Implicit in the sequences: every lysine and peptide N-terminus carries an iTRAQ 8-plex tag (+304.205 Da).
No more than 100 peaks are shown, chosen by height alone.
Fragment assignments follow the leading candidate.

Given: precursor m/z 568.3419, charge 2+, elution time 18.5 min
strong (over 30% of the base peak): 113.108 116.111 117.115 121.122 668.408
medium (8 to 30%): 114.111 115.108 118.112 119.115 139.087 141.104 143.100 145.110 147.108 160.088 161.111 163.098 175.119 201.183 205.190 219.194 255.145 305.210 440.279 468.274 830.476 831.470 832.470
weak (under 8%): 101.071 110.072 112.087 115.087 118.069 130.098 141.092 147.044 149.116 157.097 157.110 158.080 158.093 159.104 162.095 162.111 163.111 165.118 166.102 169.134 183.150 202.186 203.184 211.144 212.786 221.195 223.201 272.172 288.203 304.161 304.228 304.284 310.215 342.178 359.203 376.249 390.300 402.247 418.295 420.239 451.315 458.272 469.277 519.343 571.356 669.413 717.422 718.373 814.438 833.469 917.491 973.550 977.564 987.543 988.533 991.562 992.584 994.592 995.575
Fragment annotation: 175.119 -> y1, 272.172 -> y2, 359.203 -> y3, 458.272 -> y4, 571.356 -> y5, 668.408 -> y6, 468.274 -> b1, 157.110 -> y1-H2O, 158.093 -> y1-NH3, 255.145 -> y2-NH3, 342.178 -> y3-NH3, 440.279 -> a1, 310.215 -> int(PIV), 112.087 -> immonium R-NH3, 305.210 -> whole tag, 113.108 -> reporter ion, 114.111 -> reporter ion, 115.108 -> reporter ion, 116.111 -> reporter ion, 117.115 -> reporter ion, 118.112 -> reporter ion, 119.115 -> reporter ion, 121.122 -> reporter ion, 469.277 -> b1 iso1, 669.413 -> y6 iso1
Suggested sequence: YPIVSPR, probability 99%
Modified residues: only the fixed ones; Molecular formula: C46[13C]7H86N13[15N]O13; Calculated mass: 1134.6704 Da; Precursor mass error: -1.0 ppm; Matched intensity: 61%; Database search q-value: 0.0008

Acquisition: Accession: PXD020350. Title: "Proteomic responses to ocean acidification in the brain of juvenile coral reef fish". The origin of the sample is Acanthochromis polyacanthus. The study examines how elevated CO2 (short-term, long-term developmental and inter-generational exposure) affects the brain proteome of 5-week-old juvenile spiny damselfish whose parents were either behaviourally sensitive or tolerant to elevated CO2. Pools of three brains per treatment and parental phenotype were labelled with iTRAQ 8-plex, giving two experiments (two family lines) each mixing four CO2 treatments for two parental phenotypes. Experimental condition: material: whole brain; time: juvenile, 5 weeks old; extract: protein, tryptic peptides, SCX fractionated; mixed channels: control and elevated CO2 (short-term, long-term, inter-generational) for sensitive and tolerant parental phenotypes. Protein digestion was performed with trypsin. Run on Q Exactive HF.